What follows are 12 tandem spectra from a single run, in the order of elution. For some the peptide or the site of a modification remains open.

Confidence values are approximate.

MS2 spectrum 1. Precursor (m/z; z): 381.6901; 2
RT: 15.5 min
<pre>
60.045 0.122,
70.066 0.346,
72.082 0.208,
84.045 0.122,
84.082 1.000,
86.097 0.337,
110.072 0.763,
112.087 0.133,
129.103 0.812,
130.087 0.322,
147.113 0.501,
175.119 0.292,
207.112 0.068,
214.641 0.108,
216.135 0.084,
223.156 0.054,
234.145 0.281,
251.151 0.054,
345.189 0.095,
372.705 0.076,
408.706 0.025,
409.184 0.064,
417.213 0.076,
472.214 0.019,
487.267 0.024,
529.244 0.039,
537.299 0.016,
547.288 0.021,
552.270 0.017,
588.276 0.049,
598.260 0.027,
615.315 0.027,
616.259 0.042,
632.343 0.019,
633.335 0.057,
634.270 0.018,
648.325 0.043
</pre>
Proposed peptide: EERGGSK
Estimated probability: 85%
Calculated mass: 761.3668 Da
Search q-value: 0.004
Protein match: Thyroid hormone receptor-associated protein 3 (Thrap3, Q569Z6)
Protein's organism: Mus musculus
What each peak is:
y1	147.113
y2	234.145
y6	633.335
b4	472.214
b5	529.244
b6	616.259
y1-H2O	129.103
y1-NH3	130.087
y2-H2O	216.135
y5-NH3	487.267
y6-H2O	615.315
b6-H2O	598.260
a6	588.276
immonium S	60.045
immonium E-H2O	84.045
immonium K-NH3	84.082
immonium R-NH3	112.087

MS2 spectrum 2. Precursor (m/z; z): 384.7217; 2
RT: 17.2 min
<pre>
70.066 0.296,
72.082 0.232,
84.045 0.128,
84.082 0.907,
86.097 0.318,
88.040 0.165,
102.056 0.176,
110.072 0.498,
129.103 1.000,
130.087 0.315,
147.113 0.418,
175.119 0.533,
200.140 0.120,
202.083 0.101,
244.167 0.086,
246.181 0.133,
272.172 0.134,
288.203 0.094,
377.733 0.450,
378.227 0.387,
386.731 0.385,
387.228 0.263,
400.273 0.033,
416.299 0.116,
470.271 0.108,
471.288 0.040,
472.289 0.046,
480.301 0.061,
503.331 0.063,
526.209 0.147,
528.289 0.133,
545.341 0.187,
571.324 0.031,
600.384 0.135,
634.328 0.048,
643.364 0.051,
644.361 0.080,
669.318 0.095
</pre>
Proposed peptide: no confident match

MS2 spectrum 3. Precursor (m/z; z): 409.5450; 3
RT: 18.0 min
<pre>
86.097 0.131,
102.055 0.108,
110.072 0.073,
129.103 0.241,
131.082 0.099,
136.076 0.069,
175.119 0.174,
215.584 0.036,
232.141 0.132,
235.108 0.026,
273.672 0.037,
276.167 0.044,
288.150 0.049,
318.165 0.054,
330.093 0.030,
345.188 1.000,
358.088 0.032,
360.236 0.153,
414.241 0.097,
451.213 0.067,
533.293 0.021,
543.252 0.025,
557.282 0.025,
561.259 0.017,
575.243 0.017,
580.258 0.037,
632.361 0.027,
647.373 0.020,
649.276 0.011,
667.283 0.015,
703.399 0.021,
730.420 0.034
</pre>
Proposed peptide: unassigned

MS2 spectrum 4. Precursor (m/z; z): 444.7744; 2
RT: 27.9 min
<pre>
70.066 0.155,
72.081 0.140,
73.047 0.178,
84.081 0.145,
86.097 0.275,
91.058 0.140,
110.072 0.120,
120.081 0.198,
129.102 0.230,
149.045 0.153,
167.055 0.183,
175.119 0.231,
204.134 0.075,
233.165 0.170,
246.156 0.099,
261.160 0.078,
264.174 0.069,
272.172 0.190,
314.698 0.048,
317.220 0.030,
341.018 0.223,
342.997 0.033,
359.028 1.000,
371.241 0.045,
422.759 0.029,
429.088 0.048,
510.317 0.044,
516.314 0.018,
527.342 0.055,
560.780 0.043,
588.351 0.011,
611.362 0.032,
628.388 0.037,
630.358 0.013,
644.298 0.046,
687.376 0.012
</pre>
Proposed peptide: FLTPVRR
Estimated probability: 45%
What each peak is:
y1	175.119
y4	527.342
y4²⁺	264.174
y5	628.388
y5²⁺	314.698
y6²⁺	371.241
b2	261.160
y4-NH3	510.317
y5-NH3	611.362
a2	233.165
immonium P	70.066
immonium V	72.081
immonium L/I	86.097
immonium F	120.081

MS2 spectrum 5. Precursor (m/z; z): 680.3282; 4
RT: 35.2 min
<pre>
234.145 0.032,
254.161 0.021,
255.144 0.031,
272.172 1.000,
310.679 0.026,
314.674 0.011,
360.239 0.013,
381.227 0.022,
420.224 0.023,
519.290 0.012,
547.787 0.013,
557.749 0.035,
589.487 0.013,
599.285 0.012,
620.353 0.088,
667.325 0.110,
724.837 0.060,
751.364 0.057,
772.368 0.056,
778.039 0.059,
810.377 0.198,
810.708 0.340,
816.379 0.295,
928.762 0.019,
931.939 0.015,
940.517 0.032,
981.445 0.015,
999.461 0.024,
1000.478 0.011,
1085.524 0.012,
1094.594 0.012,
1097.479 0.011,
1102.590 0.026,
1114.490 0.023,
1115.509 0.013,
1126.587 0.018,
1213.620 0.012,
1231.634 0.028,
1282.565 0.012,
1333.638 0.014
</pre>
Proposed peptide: no confident match

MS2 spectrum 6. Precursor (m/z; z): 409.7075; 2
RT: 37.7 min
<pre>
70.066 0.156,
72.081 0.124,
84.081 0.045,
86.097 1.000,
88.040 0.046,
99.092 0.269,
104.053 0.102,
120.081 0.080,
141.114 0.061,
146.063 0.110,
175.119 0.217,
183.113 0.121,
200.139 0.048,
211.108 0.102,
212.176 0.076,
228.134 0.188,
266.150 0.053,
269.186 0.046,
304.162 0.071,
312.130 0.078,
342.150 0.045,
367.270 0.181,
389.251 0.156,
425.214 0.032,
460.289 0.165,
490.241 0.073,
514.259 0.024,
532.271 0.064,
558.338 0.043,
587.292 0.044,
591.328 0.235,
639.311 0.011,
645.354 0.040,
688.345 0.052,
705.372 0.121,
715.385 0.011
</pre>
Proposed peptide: no reliable match
A peptide near this m/z would explain some peaks: SSHIVDPWER (3+, m/z 409.20): y1 175.119, y2 304.162, b3 312.130, b4 425.214, y3 490.241, y4 587.292, b6 639.311

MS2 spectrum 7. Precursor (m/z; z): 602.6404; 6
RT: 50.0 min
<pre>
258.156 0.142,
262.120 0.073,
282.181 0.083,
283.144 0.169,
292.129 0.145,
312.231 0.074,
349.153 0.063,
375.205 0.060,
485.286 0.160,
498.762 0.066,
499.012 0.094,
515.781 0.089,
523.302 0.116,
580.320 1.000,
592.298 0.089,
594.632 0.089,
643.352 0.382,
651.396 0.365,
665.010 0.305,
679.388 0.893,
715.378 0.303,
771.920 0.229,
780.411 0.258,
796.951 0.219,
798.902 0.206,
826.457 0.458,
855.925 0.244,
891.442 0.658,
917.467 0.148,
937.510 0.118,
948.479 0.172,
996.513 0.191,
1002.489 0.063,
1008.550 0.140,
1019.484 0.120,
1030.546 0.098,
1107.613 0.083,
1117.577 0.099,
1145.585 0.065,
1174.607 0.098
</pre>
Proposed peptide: no peptide assigned

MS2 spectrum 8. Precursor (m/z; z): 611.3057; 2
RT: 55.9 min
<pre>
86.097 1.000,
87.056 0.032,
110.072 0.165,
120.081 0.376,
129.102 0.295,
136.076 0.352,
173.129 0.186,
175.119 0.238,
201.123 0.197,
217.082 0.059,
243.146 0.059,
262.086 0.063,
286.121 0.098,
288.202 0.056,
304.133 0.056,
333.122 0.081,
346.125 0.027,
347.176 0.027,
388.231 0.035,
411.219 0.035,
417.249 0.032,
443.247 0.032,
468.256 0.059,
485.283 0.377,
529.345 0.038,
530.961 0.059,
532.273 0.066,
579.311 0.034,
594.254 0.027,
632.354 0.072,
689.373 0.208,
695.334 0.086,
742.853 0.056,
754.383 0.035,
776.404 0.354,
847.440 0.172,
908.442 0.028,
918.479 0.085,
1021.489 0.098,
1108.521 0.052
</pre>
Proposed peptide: none found

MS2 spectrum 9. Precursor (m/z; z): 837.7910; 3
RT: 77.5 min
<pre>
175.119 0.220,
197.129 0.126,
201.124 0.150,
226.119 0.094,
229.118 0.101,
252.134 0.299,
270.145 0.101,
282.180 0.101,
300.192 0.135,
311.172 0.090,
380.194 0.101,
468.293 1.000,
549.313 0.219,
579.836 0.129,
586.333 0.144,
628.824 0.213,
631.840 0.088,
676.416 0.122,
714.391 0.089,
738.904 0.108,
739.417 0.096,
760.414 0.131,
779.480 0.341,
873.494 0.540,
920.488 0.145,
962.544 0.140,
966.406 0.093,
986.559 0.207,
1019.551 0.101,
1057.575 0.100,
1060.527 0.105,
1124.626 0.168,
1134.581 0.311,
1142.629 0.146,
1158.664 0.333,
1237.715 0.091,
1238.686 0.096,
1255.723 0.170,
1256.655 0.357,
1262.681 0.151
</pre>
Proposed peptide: APIAKPGQHAGGGGGPWAALTALSGLR
Estimated probability: 60%
What each peak is:
y1	175.119
y11	1158.664
y11²⁺	579.836
y12	1255.723
b3	282.180
b13	1142.629
b15	1256.655
b15²⁺	628.824
y12-H2O	1237.715
y12-NH3	1238.686
Probable second peptide in the scan: VVTLKDVEDGAFLLR (2+, m/z 837.97): b3 300.192, y6 676.416, y8 920.488, y9 1019.551, y10 1134.581, y11 1262.681

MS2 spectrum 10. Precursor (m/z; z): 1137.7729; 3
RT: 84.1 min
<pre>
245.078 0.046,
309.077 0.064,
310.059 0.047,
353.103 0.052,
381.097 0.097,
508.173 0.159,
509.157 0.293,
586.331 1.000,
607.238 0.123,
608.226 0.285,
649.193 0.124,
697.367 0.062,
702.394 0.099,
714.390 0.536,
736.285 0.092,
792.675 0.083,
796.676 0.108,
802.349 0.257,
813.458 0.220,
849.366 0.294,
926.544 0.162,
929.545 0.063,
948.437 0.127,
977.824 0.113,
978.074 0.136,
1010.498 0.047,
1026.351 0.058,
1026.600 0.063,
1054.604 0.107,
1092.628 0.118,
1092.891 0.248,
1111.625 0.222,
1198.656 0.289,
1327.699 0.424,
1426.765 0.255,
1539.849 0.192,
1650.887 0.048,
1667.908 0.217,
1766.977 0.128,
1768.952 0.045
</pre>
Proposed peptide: none found

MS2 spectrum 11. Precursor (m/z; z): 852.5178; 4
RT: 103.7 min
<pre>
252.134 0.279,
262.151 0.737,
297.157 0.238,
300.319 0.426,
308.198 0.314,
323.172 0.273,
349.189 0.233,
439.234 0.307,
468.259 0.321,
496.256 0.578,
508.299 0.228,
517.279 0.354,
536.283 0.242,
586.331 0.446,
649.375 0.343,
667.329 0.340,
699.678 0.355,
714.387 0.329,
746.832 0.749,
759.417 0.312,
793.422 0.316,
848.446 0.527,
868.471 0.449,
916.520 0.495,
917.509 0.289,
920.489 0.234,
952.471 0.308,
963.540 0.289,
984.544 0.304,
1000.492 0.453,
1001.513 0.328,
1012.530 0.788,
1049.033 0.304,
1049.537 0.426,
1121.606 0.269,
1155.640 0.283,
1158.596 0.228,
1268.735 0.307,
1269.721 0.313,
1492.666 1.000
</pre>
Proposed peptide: unassigned

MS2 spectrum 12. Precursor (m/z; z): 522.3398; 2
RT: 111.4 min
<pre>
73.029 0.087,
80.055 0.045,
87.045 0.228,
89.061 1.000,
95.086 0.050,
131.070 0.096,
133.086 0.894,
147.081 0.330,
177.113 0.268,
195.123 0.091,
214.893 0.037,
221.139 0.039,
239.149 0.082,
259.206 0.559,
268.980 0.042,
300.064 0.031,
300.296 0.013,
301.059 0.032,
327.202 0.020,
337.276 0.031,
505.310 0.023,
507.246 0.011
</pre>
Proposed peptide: unknown

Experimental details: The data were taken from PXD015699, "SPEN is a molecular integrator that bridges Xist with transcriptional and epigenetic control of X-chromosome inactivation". In terms of species, the sample is from Mus musculus. Experimental condition: material: nuclear extract; extract: GFP-trap immunoprecipitate. The protein sample was treated with trypsin for digestion. The instrument was Q Exactive HF-X, and the fragmentation method was HCD.